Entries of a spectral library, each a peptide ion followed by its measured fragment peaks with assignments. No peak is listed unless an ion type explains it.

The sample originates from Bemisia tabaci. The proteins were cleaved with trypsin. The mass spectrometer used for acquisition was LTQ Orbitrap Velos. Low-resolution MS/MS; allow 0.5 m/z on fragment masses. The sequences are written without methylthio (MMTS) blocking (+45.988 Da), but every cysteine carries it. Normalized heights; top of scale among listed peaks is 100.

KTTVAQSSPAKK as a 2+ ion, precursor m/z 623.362
(212.1 3) [b2-H2O+]
(443.4 14) [y4+]
(444.4 2) [y4+ iso1]
(501.3 8) [b5+]
(502.1 2) [b5+ iso1]
(508.9 12) [y10++]
(530.4 9) [y5+]
(550.4 22) [b11++ or y11-H2O++]
(559.4 83) [y11++]
(614.1 100) [parent-H2O++]
(617.3 5) [y6+]
(716.4 5) [b7+]
(727.4 3) [y7-H2O+]
(745.3 17) [y7+]
(746.4 6) [y7+ iso1]
(803.4 16) [b8+]
(804.4 5) [b8+ iso1]
(816.4 40) [y8+]
(817.4 14) [y8+ iso1]
(915.4 10) [y9+]
(916.5 4) [y9+ iso1]
(953.4 4) [b10-H2O+]
(971.4 28) [b10+]
(972.4 13) [b10+ iso1]
(998.4 4) [y10-H2O+]
(1016.4 19) [y10+]
(1017.5 12) [y10+ iso1]
(1081.5 2) [b11-H2O+]
(1082.6 4) [b11-NH3+]
(1099.4 36) [b11+]
(1100.4 16) [b11+ iso1]
(1117.5 22) [y11+]
(1118.5 11) [y11+ iso1]
Match confidence: secure

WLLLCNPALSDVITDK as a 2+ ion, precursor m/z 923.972
(526.3 6) [b4+]
(690.4 7) [y6+]
(772.4 25) [b6-NH3+]
(773.4 9) [b6-NH3+ iso1]
(774.4 27) [y14++]
(777.3 33) [y7+]
(778.4 6) [y7+ iso1]
(789.4 18) [b6+]
(831.0 5) [y15++]
(890.5 14) [y8+]
(940.3 5) [b8-NH3+]
(961.4 9) [y9+]
(1053.4 5) [b9-NH3+]
(1058.5 100) [y10+]
(1059.4 31) [y10+ iso1]
(1070.4 8) [b9+]
(1172.5 47) [y11+]
(1173.5 17) [y11+ iso1]
(1272.4 5) [b11+]
(1321.4 64) [y12+]
(1322.4 22) [y12+ iso1]
(1354.5 5) [b12-NH3+]
(1434.5 29) [y13+]
(1435.5 12) [y13+ iso1]
(1484.7 7) [b13+]
(1547.6 15) [y14+]
(1548.7 9) [y14+ iso1]
Match confidence: secure

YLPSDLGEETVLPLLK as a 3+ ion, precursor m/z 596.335
(249.2 13) [a2+]
(470.4 24) [y4+]
(471.4 4) [y4+ iso1]
(576.2 4) [b5+]
(583.4 45) [y5+]
(584.4 16) [y5+ iso1]
(602.9 18) [b11++]
(659.5 22) [b12++]
(682.5 17) [y6+]
(683.5 7) [y6+ iso1]
(689.3 10) [b6+]
(747.1 100) [y14-H2O++]
(755.9 38) [y14++]
(783.5 9) [y7+]
(784.4 3) [y7+ iso1]
(821.0 12) [b15++]
(875.4 5) [b8+]
(1004.4 4) [b9+]
(1105.4 5) [b10+]
Match confidence: secure

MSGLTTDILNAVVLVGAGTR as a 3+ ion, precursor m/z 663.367
(404.4 13) [y4+]
(461.3 64) [y5+]
(542.3 12) [y6-H2O+]
(559.3 19) [b11++]
(560.3 23) [y6+]
(561.3 6) [y6+ iso1]
(609.0 51) [b12++]
(673.5 10) [y7+]
(699.4 5) [y14++]
(715.0 85) [b14++]
(741.1 8) [y15-H2O++]
(754.5 5) [y8-H2O+]
(764.6 100) [b15++]
(772.4 17) [y8+]
(773.6 7) [y8+ iso1]
(791.7 17) [y16-H2O++]
(793.1 59) [b16++]
(828.6 50) [b17++]
(856.8 13) [b18++ or y17++]
(907.6 11) [b19++]
(1117.4 13) [b11+]
(1216.5 10) [b12+]
(1315.6 9) [b13+]
(1316.6 5) [b13+ iso1]
Match confidence: secure

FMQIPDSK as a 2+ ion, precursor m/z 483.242
(223.7 2) [y4++]
(234.2 12) [y2+]
(251.2 28) [a2+]
(279.3 18) [b2+]
(407.4 22) [b3+]
(408.5 4) [b3+ iso1]
(446.3 40) [y4+]
(447.3 5) [y4+ iso1]
(474.5 13) [parent-H2O++]
(492.3 5) [a4+]
(520.2 23) [b4+]
(521.2 3) [b4+ iso1]
(559.2 30) [y5+]
(560.2 5) [y5+ iso1]
(617.0 18) [b5+]
(618.0 9) [b5+ iso1]
(669.3 5) [y6-H2O+]
(670.3 11) [y6-NH3+]
(671.3 3) [y6-NH3+ iso1]
(687.3 100) [y6+]
(688.3 16) [y6+ iso1]
(715.4 2) [b6-NH3+]
(732.3 15) [b6+]
(733.4 3) [b6+ iso1]
(818.4 4) [y7+]
Match confidence: secure